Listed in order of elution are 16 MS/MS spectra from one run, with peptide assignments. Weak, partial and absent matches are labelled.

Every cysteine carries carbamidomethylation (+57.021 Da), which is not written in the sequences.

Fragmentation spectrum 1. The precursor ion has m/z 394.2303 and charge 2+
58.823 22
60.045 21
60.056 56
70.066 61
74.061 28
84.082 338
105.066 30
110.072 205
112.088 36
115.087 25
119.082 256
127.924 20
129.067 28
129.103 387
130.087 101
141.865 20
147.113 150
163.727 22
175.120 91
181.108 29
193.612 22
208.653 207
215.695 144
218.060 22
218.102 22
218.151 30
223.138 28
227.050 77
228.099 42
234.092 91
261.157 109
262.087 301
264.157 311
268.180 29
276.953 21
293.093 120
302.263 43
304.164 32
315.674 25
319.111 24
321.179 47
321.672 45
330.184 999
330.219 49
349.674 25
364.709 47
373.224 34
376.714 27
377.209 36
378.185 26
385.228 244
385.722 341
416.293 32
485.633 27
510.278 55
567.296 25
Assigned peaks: -
Putative peptide: no peptide assigned

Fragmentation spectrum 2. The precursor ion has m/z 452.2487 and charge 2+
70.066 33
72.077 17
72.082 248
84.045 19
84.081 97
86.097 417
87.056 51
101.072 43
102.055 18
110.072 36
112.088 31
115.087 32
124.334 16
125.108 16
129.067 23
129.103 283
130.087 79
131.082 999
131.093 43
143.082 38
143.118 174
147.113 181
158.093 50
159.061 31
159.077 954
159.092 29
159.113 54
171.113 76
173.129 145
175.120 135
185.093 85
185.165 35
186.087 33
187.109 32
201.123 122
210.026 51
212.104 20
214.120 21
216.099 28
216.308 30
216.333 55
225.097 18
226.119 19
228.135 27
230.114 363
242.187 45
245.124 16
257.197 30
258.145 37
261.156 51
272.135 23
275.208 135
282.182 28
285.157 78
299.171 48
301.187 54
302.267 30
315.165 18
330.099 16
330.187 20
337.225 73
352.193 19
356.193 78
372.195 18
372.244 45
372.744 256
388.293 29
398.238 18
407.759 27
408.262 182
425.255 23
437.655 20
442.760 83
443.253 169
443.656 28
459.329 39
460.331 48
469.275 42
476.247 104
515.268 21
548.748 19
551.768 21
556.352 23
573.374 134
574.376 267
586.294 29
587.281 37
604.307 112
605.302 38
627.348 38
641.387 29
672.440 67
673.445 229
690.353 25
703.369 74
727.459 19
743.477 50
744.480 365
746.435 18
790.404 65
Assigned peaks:
- y1+ +K, 147.113
- y2+ +N, 261.156
- y4+ +SQ, 476.247
- y5+ +Q, 604.307
- y6+ +V, 703.369
- y6++, 352.193
- y7+ +S, 790.404
- b2+ +LS, 201.123
- y1-H2O+, 129.103
- y1-NH3+, 130.087
- y3-NH3+, 372.195
- y4-NH3++, 230.114
- y5-H2O+, 586.294
- y5-NH3+, 587.281
- b3-H2O+, 282.182
- a2+, 173.129
- int SVQ, 315.165
- imm(V), 72.082
- imm(Q-NH3), 84.045
- imm(K-NH3), 84.081
- imm(L/I), 86.097
- imm(N), 87.056
- imm(Q), 101.072
Putative peptide: LSVQSQNK (probable)
Cleavages seen: 6 of 7 | Taxon: Ectocarpus siliculosus
Another precursor seems to contribute: SAAVNALKK [z=2] - b2+ 159.077, y2+ 275.208, y3+ 388.293, y4+ 459.329, y5+ 573.374, b7+ 627.348, y6+ 672.440, y7+ 743.477

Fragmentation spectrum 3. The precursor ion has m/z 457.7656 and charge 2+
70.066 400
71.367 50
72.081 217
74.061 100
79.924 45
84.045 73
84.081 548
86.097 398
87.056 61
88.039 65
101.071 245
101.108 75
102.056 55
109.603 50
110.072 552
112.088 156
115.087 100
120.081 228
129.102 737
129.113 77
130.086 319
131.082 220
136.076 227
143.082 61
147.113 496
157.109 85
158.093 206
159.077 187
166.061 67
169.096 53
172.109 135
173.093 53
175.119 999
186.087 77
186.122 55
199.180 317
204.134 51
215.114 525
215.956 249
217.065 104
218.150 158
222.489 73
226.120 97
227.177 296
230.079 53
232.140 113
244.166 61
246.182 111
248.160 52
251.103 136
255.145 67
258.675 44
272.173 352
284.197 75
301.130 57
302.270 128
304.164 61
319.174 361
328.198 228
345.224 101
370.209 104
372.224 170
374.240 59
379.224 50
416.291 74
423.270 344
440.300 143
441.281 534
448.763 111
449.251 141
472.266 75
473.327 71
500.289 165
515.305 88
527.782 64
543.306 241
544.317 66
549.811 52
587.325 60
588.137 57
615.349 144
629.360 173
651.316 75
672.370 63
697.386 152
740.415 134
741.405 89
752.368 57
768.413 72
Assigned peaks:
- y1+ +K, 147.113
- y2+ +A, 218.150
- y4+ +PG, 372.224
- b4+, 472.266
- b5+ +A, 543.306
- b7+ +PG, 697.386
- b8+ +A, 768.413
- y1-H2O+, 129.102
- y1-NH3+, 130.086
- y8-NH3+, 741.405
- a1+, 129.113
- parent-H2O++, 448.763
- parent-NH3++, 449.251
- imm(P), 70.066
- imm(K-NH3), 84.081
- imm(L/I), 86.097
- imm(K), 101.108
- imm(R-NH3), 112.088
Putative peptide: RMLAAPGAK (possible)

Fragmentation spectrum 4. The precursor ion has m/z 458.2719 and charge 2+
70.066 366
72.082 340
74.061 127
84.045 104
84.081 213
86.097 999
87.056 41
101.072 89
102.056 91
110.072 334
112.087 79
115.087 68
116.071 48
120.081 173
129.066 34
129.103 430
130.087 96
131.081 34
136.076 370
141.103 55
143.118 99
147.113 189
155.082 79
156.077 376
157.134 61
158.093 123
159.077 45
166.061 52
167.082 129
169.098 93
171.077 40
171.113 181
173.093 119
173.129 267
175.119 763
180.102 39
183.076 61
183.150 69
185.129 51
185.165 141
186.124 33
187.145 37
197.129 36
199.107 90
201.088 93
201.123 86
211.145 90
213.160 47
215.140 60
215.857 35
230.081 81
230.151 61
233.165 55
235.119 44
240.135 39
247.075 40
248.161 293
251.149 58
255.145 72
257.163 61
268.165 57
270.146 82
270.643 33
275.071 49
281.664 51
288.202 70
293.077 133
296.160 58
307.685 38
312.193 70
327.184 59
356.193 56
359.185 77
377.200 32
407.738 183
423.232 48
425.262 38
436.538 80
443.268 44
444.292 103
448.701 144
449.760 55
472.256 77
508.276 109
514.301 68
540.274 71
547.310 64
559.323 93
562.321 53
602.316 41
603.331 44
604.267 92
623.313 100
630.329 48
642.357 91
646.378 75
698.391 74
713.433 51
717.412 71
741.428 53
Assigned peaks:
- y1+ +R, 175.119
- y4+ +GLV, 444.292
- y5+ +D, 559.323
- b2+ +SL, 201.123
- b4+ +RD, 472.256
- b6+ +GL, 642.357
- b7+ +V, 741.428
- y1-NH3+, 158.093
- y2-NH3+, 257.163
- y6-NH3+, 698.391
- a2+, 173.129
- a7+, 713.433
- parent-NH3++, 449.760
- imm(V), 72.082
- imm(L/I), 86.097
- imm(R-NH3), 112.087
Putative peptide: SLRDGLVR (likely)
Another precursor seems to contribute: TPAVAVETK [z=2] - y1+ 147.113, b2+ 199.107, y2+ 248.161, b3+ 270.146, y5+ 547.310, y6+ 646.378, y7+ 717.412

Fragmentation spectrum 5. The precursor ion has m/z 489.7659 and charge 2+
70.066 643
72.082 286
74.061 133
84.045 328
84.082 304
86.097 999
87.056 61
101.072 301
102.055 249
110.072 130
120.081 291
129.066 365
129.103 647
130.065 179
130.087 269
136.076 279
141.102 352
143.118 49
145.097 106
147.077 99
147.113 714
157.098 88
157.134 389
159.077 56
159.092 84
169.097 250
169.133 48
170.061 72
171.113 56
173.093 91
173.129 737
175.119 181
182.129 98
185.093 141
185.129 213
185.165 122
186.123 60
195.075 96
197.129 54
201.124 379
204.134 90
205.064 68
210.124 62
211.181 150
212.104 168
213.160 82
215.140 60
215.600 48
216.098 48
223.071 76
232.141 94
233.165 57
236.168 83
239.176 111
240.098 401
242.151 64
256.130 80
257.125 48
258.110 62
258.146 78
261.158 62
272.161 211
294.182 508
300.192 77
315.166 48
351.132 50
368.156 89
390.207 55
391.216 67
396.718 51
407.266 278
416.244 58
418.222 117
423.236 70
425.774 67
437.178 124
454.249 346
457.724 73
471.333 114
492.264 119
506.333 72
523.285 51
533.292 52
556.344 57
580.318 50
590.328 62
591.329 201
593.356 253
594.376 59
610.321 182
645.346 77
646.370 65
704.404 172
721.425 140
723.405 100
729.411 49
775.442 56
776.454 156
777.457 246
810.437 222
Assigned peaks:
- y1+ +K, 147.113
- y2+ +F, 294.182
- y4+ +TQ, 523.285
- y5+ +S, 610.321
- y6+ +L, 723.405
- y7+ +S, 810.437
- y8++ +P, 454.249
- b2+ +AP, 169.097
- b3+ +S, 256.130
- y1-H2O+, 129.103
- y1-NH3+, 130.087
- y7-H2O++, 396.718
- a2+, 141.102
- imm(P), 70.066
- imm(T), 74.061
- imm(Q-NH3), 84.045
- imm(K-NH3), 84.082
- imm(L/I), 86.097
- imm(Q), 101.072
- imm(F), 120.081
Putative peptide: APSLSTQFK (probable)
Cleavages seen: 7 of 8 | Taxon: Ectocarpus siliculosus

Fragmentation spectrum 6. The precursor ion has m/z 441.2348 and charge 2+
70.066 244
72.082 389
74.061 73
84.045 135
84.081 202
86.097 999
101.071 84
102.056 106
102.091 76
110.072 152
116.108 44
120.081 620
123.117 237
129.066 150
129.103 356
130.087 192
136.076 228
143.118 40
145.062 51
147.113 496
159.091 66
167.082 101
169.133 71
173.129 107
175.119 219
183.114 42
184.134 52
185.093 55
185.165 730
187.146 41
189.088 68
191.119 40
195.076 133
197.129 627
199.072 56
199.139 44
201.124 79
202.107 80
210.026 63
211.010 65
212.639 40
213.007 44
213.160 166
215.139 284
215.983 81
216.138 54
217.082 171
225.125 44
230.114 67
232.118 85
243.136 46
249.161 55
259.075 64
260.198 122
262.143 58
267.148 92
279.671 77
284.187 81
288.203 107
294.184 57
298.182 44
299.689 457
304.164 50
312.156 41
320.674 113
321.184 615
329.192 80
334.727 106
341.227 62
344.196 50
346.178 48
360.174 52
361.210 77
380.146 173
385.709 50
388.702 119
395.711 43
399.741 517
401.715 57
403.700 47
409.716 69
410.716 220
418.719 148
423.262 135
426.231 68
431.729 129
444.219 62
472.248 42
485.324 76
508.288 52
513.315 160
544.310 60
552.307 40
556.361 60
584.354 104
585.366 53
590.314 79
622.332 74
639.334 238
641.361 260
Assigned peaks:
- y1+ +K, 147.113
- y2+ +I, 260.198
- y3+ +Y, 423.262
- y4+ +E, 552.307
- y5+ +S, 639.334
- b2+ +EI, 243.136
- y1-H2O+, 129.103
- y1-NH3+, 130.087
- b2-H2O+, 225.125
- b3-H2O+, 312.156
- a1+, 102.056
- a2+, 215.139
- int SEY, 380.146
- imm(E-H2O), 84.045
- imm(K-NH3), 84.081
- imm(L/I), 86.097
- imm(Y), 136.076
Putative peptide: EISEYIK (likely)
Another precursor seems to contribute: RALTAAFTQVDK [z=3] - y2+ 262.143, y3+ 361.210, b5+ 513.315, b6+ 584.354, y5+ 590.314

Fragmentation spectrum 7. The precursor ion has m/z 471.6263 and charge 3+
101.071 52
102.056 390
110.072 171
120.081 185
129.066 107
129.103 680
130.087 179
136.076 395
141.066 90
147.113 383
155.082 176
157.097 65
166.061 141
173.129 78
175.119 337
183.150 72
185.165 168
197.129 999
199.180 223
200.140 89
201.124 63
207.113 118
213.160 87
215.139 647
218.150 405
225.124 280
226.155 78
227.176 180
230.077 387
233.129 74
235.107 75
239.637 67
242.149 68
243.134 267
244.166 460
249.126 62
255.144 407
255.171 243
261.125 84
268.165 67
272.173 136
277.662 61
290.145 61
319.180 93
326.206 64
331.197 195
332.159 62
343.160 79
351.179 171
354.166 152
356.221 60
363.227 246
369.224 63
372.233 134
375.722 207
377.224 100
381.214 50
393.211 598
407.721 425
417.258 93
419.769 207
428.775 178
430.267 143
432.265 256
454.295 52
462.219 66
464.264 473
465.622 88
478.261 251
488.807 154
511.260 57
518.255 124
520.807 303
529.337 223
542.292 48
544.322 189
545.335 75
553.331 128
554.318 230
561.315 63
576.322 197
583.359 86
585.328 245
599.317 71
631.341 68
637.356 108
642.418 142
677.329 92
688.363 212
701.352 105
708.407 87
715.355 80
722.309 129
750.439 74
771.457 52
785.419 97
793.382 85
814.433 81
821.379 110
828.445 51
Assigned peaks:
- y1+ +K, 147.113
- y2+ +P, 244.166
- y3+ +S, 331.197
- y4+ +V, 430.267
- y5+ +V, 529.337
- y6+ +I, 642.418
- b4+, 561.315
- b6+ +PL, 771.457
- y1-H2O+, 129.103
- y1-NH3+, 130.087
- y2-H2O+, 226.155
- y3-H2O++, 157.097
- b6-H2O++, 377.224
- a1+, 102.056
- a2+, 249.126
- parent-H2O+++, 465.622
- imm(F), 120.081
Putative peptide: EFRKPLIVVSPK (probable)
Cleavages seen: 7 of 11 | Taxon: Ectocarpus siliculosus
Another precursor seems to contribute: ELELLLM[Oxidation]HNRK [z=3] - b2+ 243.134, y3+ 417.258, y4+ 554.318, y5+ 701.352, y6+ 814.433

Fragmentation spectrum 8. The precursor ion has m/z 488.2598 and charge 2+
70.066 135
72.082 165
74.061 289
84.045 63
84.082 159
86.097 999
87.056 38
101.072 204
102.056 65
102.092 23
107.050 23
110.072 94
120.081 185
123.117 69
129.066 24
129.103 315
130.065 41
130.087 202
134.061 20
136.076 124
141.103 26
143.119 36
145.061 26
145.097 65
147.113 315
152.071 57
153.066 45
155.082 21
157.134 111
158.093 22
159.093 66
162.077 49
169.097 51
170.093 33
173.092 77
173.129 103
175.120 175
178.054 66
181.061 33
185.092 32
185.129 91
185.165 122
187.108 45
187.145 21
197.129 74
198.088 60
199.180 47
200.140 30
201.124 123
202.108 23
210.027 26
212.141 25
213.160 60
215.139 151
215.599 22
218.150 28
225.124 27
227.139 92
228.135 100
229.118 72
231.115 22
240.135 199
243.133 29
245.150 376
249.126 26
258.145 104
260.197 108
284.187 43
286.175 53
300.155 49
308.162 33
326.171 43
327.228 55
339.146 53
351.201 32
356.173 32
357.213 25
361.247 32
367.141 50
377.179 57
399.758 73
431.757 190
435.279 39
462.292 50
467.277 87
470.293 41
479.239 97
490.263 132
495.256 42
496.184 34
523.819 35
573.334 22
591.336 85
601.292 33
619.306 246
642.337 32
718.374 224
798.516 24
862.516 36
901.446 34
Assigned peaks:
- y1+ +R, 175.120
- y3+ +SD, 377.179
- y4+ +L, 490.263
- y5+ +E, 619.306
- y6+ +V, 718.374
- b2+ +GS, 145.061
- b3+ +I, 258.145
- b4+ +V, 357.213
- y1-NH3+, 158.093
- y5-H2O+, 601.292
- b3-H2O+, 240.135
- imm(V), 72.082
- imm(E-H2O), 84.045
- imm(L/I), 86.097
- imm(E), 102.056
Putative peptide: GSIVELSDR (probable)
Cleavages seen: 6 of 8 | Taxon: Ectocarpus siliculosus

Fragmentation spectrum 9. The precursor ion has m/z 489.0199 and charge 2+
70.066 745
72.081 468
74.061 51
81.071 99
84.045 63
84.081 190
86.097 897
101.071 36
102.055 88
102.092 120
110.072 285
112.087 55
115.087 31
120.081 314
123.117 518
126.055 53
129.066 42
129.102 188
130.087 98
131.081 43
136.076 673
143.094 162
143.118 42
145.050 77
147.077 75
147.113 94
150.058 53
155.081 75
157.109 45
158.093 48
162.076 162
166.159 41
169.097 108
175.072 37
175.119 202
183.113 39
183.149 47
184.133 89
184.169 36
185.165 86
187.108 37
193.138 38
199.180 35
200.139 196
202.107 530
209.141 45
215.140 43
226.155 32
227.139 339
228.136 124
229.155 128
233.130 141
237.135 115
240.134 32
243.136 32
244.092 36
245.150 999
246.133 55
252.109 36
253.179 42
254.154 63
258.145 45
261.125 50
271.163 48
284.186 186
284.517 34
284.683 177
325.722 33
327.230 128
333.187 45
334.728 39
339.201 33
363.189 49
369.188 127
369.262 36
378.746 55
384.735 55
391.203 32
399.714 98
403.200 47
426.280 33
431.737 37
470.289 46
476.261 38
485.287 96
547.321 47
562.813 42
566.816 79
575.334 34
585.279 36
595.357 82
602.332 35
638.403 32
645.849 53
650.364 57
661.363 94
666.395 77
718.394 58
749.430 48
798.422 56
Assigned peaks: -
Putative peptide: unassigned
Several fragments fit a peptide of similar m/z: VLRPEAYGGLVHNTLTGR [z=4] - y1+ 175.119, y3+ 333.187, b3+ 369.262, y5+ 547.321, b5+ 595.357, y6+ 661.363, b6+ 666.395, y7+ 798.422

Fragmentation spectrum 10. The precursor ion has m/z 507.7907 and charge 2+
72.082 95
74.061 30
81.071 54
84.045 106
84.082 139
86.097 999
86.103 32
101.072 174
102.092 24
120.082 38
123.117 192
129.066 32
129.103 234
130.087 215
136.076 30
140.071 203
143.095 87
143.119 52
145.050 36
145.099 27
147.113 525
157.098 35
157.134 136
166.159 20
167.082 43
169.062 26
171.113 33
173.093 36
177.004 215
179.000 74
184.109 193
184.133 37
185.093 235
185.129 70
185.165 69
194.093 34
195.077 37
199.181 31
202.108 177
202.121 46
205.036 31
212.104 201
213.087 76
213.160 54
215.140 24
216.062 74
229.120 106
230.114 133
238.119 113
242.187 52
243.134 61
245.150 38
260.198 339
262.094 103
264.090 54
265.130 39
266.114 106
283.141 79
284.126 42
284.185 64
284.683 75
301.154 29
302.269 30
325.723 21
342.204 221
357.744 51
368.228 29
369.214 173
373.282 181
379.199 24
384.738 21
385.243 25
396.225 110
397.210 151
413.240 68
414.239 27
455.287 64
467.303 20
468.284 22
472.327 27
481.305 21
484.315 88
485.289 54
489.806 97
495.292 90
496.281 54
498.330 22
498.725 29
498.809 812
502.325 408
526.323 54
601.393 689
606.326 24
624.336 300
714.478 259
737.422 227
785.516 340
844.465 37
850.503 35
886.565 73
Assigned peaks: -
Putative peptide: unidentified
Several fragments fit a peptide of similar m/z: QTALVELLK [z=2] - y1+ 147.113, b2+ 230.114, y2+ 260.198, y3+ 373.282, y4+ 502.325, y5+ 601.393, y6+ 714.478, y7+ 785.516, y8+ 886.565

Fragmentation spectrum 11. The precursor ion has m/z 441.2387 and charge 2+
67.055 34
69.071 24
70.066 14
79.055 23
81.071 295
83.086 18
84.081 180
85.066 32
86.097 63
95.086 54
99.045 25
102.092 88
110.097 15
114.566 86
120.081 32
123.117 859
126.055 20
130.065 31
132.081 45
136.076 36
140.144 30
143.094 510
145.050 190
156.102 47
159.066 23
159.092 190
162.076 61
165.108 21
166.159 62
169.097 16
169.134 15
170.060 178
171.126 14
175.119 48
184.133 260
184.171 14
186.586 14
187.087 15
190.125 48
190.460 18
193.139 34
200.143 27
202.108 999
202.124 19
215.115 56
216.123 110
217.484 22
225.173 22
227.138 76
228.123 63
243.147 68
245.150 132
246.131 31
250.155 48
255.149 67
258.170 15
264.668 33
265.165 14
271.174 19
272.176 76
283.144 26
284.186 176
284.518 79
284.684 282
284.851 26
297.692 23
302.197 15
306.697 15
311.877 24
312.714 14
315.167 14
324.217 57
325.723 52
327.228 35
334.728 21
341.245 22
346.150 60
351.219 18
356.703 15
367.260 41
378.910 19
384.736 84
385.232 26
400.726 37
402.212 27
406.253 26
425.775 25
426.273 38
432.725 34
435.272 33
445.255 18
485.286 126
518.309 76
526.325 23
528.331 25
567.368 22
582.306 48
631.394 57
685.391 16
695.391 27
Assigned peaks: -
Putative peptide: unassigned

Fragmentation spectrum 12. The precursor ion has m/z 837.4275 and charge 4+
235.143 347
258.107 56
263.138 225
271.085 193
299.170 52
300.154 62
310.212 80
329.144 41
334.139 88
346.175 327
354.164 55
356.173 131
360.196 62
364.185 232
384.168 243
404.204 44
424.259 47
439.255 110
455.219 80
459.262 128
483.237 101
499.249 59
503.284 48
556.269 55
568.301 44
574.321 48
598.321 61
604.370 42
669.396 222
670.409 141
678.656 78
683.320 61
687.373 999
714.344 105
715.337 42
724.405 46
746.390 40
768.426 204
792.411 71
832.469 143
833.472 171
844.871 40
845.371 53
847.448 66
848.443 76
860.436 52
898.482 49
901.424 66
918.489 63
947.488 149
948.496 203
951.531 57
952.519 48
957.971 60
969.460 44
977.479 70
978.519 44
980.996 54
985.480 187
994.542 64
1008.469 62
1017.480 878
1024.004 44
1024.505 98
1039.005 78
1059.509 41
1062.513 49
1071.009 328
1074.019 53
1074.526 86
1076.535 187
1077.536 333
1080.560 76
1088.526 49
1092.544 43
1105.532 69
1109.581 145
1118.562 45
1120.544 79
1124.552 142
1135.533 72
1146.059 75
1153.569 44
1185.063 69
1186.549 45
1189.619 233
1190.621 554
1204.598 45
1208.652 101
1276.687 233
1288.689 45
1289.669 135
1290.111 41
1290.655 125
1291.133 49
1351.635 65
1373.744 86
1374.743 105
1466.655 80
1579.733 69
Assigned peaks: -
Putative peptide: no peptide assigned

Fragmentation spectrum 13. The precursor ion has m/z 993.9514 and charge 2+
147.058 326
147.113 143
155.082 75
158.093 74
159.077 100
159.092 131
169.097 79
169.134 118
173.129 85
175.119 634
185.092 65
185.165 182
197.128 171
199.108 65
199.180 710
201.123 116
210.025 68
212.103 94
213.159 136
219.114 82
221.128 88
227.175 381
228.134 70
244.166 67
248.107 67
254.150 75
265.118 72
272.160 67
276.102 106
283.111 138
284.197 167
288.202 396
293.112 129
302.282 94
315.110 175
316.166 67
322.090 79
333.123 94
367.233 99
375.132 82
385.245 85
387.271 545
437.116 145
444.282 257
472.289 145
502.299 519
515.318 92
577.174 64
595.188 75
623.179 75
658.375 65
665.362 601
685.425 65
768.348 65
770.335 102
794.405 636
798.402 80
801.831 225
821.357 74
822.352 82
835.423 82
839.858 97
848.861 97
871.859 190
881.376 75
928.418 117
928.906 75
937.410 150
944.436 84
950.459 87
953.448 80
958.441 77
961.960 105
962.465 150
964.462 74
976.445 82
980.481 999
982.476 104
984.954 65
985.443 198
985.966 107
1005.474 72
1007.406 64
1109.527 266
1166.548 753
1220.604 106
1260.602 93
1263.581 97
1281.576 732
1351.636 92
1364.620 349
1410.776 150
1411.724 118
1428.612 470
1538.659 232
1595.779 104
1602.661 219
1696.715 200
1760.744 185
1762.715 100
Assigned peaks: -
Putative peptide: no reliable match

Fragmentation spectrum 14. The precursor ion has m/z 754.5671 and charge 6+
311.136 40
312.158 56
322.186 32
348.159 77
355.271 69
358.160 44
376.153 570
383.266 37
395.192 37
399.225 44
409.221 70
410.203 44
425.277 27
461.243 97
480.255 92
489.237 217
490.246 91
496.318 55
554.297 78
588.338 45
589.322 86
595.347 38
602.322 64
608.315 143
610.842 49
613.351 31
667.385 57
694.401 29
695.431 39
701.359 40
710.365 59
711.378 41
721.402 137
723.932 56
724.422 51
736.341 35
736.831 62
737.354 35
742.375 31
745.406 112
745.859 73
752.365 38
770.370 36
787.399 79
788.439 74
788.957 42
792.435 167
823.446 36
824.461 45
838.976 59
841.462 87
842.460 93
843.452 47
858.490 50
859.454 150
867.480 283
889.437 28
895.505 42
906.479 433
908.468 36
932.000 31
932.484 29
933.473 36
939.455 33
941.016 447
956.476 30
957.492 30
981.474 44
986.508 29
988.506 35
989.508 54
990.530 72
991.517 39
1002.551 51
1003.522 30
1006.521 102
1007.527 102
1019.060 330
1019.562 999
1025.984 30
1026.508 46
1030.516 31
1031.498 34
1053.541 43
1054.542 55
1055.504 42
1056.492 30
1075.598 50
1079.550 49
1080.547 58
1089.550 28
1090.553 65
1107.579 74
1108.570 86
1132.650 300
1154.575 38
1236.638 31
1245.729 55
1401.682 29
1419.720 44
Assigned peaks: -
Putative peptide: no reliable match
Several fragments fit a peptide of similar m/z: M[Oxidation]DLILNAIQASFR [z=2] - y2+ 322.186, b3+ 376.153, y3+ 409.221, y4+ 480.255, b4+ 489.237, b5+ 602.322, y5+ 608.315, y6+ 721.402, b7+ 787.399, y7+ 792.435, y8+ 906.479, y9+ 1019.562, y10+ 1132.650, y11+ 1245.729

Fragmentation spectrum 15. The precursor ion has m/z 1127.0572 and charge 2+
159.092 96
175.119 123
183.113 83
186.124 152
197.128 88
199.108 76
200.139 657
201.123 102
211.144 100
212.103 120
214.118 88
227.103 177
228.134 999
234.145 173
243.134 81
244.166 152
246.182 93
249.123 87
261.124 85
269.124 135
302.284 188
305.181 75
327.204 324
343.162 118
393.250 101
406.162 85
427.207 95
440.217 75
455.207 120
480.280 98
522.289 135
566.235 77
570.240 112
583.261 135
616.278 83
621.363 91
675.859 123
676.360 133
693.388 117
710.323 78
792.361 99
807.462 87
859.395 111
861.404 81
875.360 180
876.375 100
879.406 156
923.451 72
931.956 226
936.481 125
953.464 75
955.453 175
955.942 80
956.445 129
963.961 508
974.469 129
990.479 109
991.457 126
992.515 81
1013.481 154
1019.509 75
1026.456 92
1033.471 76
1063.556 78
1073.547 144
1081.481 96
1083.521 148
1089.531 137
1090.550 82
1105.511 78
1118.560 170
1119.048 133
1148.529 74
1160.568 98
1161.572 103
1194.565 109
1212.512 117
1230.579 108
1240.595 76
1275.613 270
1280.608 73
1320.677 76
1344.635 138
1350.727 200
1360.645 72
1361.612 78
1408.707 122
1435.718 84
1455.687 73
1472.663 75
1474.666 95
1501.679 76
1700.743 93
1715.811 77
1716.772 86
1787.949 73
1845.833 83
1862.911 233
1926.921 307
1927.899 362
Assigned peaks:
- y2+ +VK, 246.182
- y3+ +F, 393.250
- y4+ +E, 522.289
- y5+ +V, 621.363
- y7+ +SV, 807.462
- y9+ +M[Oxidation]E, 1083.521
- y11+ +NF, 1344.635
- y14+ +GWQ, 1715.811
- y16+ +PN, 1926.921
- y16++, 963.961
- y17++ +V, 1013.481
- b2+ +NI, 228.134
- b3+ +V, 327.204
- y12-CH4SO+, 1408.707
- y12-NH3+, 1455.687
- y16-CH4SO+, 1862.911
- y16-CH4SO++, 931.956
- y16-NH3++, 955.453
- a2+, 200.139
- parent-NH3++, 1118.560
- int PNG, 269.124
- int PNGW, 455.207
- int PNGWQ, 583.261
- imm(W), 159.092
Putative peptide: NIVPNGWQNFM[Oxidation]ESVVEFVK (confident)
Cleavages seen: 10 of 18 | Taxon: Ectocarpus siliculosus

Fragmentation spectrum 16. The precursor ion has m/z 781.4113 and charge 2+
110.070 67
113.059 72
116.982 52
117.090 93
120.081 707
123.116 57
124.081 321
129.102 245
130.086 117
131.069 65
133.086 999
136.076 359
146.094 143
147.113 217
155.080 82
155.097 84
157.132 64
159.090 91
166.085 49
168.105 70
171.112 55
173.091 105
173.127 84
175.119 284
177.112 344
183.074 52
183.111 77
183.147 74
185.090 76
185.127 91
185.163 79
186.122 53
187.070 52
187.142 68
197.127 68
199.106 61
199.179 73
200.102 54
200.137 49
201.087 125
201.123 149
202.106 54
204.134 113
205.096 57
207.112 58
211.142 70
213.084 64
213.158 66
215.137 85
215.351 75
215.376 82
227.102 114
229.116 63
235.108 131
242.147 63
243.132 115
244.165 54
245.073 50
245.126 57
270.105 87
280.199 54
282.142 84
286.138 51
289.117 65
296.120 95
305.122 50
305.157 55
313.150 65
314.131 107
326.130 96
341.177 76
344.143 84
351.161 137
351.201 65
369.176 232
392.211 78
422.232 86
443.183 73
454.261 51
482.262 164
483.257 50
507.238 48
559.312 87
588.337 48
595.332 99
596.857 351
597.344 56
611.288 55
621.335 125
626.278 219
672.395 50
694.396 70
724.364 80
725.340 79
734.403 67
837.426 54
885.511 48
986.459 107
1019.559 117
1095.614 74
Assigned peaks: -
Putative peptide: unidentified

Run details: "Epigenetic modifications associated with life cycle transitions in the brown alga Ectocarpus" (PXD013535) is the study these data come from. The specimen is from Ectocarpus siliculosus. Sample conditions: strain: Ec32; material: histones from isolated nuclei; extract: acid-extracted histones, SDS-PAGE gel band, protease digest. The peptides come from proteins digested with trypsin. Instrument used: Q Exactive HF-X. Fragmentation used: HCD.